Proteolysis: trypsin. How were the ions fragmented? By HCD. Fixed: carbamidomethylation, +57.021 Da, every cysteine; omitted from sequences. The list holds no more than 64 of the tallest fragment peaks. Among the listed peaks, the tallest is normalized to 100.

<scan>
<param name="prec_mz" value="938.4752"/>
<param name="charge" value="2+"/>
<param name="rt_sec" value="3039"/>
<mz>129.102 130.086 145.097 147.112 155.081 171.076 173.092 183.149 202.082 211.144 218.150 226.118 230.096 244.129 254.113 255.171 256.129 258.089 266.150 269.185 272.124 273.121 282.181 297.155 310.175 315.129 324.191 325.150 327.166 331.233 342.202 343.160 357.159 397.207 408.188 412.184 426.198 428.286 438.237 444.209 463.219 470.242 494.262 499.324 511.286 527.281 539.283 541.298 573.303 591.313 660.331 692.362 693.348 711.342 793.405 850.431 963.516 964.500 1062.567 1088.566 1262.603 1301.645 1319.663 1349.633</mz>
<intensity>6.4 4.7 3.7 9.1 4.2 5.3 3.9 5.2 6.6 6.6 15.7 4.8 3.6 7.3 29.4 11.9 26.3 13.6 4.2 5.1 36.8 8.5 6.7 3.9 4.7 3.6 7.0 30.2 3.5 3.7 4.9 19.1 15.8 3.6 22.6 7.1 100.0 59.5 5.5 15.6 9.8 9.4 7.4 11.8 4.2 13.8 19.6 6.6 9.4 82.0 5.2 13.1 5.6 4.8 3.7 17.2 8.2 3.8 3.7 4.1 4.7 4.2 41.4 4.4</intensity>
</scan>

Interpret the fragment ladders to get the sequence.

Precursor m/z = 938.4752, charge = 2+, neutral mass = 1874.936 Da.

Here is the y series, read from the C-terminus and starting from water plus a proton (19.018):
y1 147.112: +128.094 = K
y2 310.175: +163.063 = Y
y3 397.207: +87.032 = S
y4 494.262: +97.055 = P
y5 591.313: +97.051 = P
y6 692.362: +101.049 = T
y7 793.405: +101.043 = T
y8 850.431: +57.026 = G
y9 963.516: +113.085 = L/I
y10 1062.567: +99.051 = V
y12 1319.663: +257.096 = a gap consistent with C(+57.02) + P, or E + Q
Interval from the last y ion to the full peptide (MH+): 556.28 = a gap that this step does not resolve

We read the b series from the N-terminus, starting from a proton (1.007):
b? 171.076: +170.069 = a gap that this step does not resolve
b? 272.124: +101.048 = T
b? 343.160: +71.036 = A
b? 444.209: +101.049 = T

Across the two ladders, b 444.209 to the complement of y 1319.663: 113.08 = L/I

What the steps support is {170.069}TATL{257.096}VLGTTPPSYK; they leave the rest open. I and L are not distinguished.

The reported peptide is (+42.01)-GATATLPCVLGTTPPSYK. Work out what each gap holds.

(+42.01)-GA weighs 170.069, for the gap of 170.069.
PC(+57.02) weighs 257.083, for the gap of 257.096.
The peptide's calculated mass is 1874.945 Da.

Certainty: almost certain
Peak annotations: y1-H2O 129.10; y1-NH3 130.09; internal-AT-CO 145.10; y1 147.11; internal-AT-H2O 155.08; b2 171.08; internal-AT 173.09; internal-LP-CO 183.15; internal-LP 211.14; internal-PC-CO 230.10; a3 244.13; b3-H2O 254.11; internal-PC 258.09; b3 272.12; y2 310.18; b4-H2O 325.15; b4 343.16; internal-PCV 357.16; y3 397.21; b5-H2O 426.20; b5 444.21; internal-LPCV 470.24; y4 494.26; b6-H2O 539.28; y5-H2O 573.30; y5 591.31; y12^2 660.33; y6 692.36; y7 793.41; y8 850.43; y9 963.52; y10 1062.57; y12-H2O 1301.65; y12 1319.66